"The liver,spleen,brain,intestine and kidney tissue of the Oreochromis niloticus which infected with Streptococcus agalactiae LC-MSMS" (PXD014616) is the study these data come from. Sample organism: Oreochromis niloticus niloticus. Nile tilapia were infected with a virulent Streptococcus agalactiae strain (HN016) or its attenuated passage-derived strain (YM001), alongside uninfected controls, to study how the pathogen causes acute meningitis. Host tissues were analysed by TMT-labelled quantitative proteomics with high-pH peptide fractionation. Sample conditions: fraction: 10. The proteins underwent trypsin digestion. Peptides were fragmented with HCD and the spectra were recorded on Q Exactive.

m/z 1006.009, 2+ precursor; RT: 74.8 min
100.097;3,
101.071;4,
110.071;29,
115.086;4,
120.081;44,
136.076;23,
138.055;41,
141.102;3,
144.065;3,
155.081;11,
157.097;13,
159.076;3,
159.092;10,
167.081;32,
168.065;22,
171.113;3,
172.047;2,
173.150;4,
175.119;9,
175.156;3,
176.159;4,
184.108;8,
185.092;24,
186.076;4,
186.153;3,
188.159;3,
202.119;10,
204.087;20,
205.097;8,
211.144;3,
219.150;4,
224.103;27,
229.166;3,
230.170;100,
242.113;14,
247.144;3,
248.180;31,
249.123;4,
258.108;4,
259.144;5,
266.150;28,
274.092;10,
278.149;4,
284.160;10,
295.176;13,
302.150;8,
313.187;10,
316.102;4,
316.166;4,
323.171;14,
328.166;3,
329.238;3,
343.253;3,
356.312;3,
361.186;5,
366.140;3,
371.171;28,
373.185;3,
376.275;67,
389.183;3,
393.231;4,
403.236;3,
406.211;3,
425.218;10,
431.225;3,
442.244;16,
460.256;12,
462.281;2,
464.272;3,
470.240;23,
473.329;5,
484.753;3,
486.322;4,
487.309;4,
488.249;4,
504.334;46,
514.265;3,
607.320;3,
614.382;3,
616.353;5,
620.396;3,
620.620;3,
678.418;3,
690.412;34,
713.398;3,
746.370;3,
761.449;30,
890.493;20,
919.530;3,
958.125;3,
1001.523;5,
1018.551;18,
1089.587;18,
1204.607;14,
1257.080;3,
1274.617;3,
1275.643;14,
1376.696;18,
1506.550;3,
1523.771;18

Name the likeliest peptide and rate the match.
FGPSVFTADAQEAWQK(tmt)
Confidence: 0.99

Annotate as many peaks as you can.
mz,ion
230.170,cleaved tag
376.275,y1
504.334,y2
120.081,immonium F
690.412,y3
761.449,y4
371.171,b4-H2O
266.150,internal-PSV-H2O
224.103,internal-GPS-H2O
470.240,b5-H2O
890.493,y5
1523.771,y11
1089.587,y7
1018.551,y6
1376.696,y10
242.113,internal-GPS
1204.607,y8
1275.643,y9
460.256,a5
284.160,internal-PSV
159.092,immonium W
302.150,b3
205.097,b2
1001.523,y6-NH3
361.186,a4
487.309,y2-NH3
488.249,b5
486.322,y2-H2O
258.108,internal-ADA
101.071,immonium Q
431.225,internal-PSVF
389.183,b4

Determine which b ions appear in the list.
b2, b3, b4 and b5.